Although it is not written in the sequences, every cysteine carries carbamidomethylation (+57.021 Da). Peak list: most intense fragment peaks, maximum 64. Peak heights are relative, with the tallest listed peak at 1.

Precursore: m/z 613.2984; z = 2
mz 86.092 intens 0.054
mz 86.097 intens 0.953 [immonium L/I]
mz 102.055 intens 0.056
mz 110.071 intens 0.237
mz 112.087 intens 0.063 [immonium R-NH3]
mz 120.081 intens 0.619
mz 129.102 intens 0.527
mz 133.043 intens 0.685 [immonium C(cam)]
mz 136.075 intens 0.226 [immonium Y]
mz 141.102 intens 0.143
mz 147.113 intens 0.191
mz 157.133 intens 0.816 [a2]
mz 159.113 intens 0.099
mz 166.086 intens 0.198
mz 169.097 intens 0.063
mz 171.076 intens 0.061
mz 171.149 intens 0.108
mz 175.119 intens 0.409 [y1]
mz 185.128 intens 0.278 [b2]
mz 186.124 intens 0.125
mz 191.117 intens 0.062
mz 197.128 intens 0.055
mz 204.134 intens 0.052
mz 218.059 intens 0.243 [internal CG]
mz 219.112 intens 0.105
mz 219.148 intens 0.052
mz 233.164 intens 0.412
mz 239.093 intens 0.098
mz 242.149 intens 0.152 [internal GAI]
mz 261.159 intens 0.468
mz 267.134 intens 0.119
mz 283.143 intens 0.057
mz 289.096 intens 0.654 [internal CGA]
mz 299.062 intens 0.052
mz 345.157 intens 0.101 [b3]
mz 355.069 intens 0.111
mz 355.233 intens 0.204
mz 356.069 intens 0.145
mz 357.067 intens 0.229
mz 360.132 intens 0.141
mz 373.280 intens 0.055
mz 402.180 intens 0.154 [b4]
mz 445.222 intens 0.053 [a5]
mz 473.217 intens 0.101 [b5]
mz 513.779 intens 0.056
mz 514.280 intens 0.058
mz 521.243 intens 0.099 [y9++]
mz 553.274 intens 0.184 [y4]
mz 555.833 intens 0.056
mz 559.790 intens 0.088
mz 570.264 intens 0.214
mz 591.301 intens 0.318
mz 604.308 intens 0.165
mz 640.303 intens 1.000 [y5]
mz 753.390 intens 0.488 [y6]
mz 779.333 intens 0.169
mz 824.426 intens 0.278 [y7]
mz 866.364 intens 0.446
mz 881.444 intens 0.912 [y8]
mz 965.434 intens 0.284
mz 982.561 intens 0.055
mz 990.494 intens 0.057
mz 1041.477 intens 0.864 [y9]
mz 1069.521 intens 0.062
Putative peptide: AICGAISTYNR, strong
Mods: only the fixed ones
Chemical formula: C51H84N16O17S
Source protein: Prostaglandin reductase 1 (PTGR1, Q14914)
Protein positions: 237-247
Protein's organism: Homo sapiens

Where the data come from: This one is from Homo sapiens. Conditions of this sample: run type: fraction series; strain: MHCC97H; material: cells; health: hepatocellular carcinoma; method: Q Exactive, data-dependent LC-MS/MS; fraction: fraction 7. Spectra were acquired by HCD fragmentation.